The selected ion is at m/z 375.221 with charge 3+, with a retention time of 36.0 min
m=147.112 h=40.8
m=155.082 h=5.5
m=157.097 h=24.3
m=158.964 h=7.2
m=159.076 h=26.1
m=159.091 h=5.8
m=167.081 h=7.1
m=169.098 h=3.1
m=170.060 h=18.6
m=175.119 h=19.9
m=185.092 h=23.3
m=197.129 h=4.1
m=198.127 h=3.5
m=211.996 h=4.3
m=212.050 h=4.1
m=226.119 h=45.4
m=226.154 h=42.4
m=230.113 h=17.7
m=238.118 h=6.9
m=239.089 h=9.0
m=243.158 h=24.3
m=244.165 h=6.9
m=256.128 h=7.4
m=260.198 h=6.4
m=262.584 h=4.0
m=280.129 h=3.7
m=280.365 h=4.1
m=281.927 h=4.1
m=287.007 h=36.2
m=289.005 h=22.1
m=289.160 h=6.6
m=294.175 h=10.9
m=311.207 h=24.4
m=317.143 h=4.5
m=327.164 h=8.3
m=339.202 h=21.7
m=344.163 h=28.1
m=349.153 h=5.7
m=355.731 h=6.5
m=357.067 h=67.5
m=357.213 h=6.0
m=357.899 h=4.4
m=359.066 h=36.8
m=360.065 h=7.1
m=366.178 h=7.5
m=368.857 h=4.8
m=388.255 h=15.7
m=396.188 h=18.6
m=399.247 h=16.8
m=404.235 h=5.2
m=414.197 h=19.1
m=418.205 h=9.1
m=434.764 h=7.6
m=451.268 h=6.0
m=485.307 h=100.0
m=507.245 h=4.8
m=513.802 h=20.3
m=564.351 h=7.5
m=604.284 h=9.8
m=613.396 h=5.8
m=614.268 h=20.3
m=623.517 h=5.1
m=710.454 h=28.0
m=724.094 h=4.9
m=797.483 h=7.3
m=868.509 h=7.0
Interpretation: PSAASPKPGALK (very high, 99%)
Chemical formula: C50H86N14O15
Calculated mass: 1122.6397 Da
From protein: Microtubule-associated protein 1B (Map1b, P15205)
Taxon: Rattus norvegicus
Observed mass: 1122.641 Da
Order taken from the database: G9-A10
Peak annotations: 147.112 -> y1, 157.097 -> a2, 167.081 -> b2-H2O, 185.092 -> b2, 226.119 -> internal PGA, 230.113 -> internal SAA, 238.118 -> b3-H2O, 243.158 -> y5^2, 256.128 -> b3, 260.198 -> y2, 317.143 -> internal SAAS, 327.164 -> b4, 339.202 -> internal PGAL, 355.731 -> y7^2, 388.255 -> y4, 396.188 -> b5-H2O, 399.247 -> y8^2, 414.197 -> b5, 434.764 -> y9^2, 451.268 -> internal PKPGA, 485.307 -> y5, 513.802 -> y11^2, 564.351 -> internal PKPGAL, 613.396 -> y6, 710.454 -> y7, 797.483 -> y8

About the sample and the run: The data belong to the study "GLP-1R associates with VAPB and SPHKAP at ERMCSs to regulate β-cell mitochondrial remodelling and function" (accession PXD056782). Source organism: Rattus norvegicus. The study asks how the activated GLP-1 receptor in pancreatic beta cells links to mitochondrial remodelling. Anti-FLAG co-immunoprecipitates from rat INS-1 832/3 cells stably expressing SNAP/FLAG-tagged human GLP-1R were analysed by label-free LC-MS/MS to define receptor interactors under vehicle versus brief agonist stimulation. Sample details: material: beta cell line (insulinoma cells); extract: anti-FLAG co-immunoprecipitate, on-bead tryptic digest. Proteins were subjected to digestion with trypsin. Fragmentation was carried out by HCD, with Q Exactive as the instrument.